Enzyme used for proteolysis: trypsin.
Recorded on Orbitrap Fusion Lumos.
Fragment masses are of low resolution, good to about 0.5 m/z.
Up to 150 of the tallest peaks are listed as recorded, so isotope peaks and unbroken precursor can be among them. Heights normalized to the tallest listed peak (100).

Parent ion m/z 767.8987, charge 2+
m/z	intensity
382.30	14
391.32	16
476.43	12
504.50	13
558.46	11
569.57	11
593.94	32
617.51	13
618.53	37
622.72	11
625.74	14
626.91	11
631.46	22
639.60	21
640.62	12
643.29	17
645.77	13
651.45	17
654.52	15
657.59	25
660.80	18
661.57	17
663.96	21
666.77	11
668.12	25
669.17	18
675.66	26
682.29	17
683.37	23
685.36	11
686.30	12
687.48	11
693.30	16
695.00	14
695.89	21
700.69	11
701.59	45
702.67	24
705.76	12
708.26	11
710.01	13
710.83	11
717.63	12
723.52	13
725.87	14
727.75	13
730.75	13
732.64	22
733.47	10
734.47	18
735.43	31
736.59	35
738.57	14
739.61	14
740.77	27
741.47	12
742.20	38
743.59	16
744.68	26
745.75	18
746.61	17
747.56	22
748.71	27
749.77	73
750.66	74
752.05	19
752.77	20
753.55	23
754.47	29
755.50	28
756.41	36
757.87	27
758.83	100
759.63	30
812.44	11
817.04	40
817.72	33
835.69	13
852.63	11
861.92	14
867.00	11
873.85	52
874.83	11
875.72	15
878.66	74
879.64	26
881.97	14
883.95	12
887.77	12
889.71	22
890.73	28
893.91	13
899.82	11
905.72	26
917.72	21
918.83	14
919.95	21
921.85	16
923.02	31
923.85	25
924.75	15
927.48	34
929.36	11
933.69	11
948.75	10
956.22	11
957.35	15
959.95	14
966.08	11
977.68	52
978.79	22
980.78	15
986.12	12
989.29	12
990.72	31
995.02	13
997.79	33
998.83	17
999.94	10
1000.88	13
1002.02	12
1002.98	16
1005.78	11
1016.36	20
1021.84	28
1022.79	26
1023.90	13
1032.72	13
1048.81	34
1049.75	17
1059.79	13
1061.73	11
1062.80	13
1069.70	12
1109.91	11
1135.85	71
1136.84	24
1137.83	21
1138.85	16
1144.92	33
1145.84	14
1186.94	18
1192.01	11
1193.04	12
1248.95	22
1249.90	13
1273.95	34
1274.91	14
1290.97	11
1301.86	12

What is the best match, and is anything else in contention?
- NATISAVLM(+15.99)NLESR (confidence 99%)

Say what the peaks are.
y4 at 504.50, b6 at 558.46, y5 at 618.53, b7-H2O at 639.60, b7 at 657.59, prec-H2O²⁺ at 758.83, y7 at 878.66, y7 M+1 at 879.64, b9 at 917.72, b9 M+1 at 918.83, y8 at 977.68, y8 M+1 at 978.79, y9 at 1048.81, y9 M+1 at 1049.75, y10 at 1135.85, y10 M+1 at 1136.84, b11 at 1144.92, b11 M+1 at 1145.84, y11 at 1248.95, y11 M+1 at 1249.90, b12 at 1273.95, b12 M+1 at 1274.91

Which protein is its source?
Alpha-MPP (SELMODRAFT_183257, D8SW59), residues 423 to 436; the same sequence is also encoded elsewhere (other genes: 1).

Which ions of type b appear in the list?
b6, b7, b9, b11 and b12.

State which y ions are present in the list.
y4, y5, y7, y8, y9, y10 and y11.

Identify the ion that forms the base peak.
The signal at m/z 758.83 corresponds to prec-H2O²⁺, namely the whole peptide after loss of water.